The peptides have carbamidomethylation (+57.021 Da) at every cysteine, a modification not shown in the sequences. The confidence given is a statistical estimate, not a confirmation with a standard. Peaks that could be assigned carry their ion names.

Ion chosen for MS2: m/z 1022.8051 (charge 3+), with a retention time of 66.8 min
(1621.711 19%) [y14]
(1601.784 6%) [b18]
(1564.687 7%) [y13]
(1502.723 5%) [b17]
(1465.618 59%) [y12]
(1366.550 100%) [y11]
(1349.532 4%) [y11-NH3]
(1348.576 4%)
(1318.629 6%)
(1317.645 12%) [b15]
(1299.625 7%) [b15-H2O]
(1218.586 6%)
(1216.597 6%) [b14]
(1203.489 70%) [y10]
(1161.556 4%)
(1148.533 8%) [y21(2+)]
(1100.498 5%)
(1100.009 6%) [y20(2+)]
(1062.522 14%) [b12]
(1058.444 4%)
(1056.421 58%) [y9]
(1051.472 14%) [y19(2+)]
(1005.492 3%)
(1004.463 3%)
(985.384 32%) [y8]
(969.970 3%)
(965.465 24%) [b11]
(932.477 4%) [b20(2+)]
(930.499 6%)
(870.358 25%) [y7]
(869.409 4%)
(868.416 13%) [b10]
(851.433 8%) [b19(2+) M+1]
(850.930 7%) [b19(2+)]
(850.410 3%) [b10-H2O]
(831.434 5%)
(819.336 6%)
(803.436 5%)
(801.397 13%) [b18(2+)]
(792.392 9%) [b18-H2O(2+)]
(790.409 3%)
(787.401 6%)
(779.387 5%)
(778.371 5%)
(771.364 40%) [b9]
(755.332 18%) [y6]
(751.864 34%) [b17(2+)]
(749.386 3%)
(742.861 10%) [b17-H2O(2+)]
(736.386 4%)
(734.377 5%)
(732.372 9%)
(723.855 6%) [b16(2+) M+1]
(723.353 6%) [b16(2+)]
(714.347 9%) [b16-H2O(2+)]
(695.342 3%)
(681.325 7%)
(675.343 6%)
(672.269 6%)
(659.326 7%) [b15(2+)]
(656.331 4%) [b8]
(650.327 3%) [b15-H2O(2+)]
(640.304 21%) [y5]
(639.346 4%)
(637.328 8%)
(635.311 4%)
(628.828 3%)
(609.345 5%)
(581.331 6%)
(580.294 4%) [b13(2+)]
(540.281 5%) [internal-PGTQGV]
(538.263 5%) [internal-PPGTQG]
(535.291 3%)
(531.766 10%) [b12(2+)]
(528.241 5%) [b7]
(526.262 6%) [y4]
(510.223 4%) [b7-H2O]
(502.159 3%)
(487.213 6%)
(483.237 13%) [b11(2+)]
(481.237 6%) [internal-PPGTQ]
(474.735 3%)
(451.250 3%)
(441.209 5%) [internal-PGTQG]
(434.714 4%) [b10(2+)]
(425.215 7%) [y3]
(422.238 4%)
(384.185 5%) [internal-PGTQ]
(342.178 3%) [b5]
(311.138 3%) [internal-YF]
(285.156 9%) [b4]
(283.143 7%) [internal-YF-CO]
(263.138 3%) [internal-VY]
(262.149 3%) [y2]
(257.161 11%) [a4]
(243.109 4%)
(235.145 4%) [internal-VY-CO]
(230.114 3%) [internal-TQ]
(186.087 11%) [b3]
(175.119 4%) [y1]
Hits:
  GGAVGGEKDPPPPGTQGVVYFADDDNTYSR (99%)
PTMs: none
Formula: C133H196N36O48
Theoretical neutral mass: 3065.4003 Da
Precursor error: -2.2 ppm
Intensity explained: 82%
Organism: Homo sapiens
Observed mass: 3065.393 Da
Order not fixed by the main ion series: G1-A3, G6-E7

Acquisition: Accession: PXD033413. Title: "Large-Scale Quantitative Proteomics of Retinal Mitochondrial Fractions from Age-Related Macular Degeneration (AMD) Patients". Sample: Homo sapiens. Sample conditions: material: retinal pigment epithelium, organelle-enriched fraction; clinical group: early AMD (Minnesota Grading System stage 2). Digestion: trypsin. The data come from Orbitrap Fusion Lumos.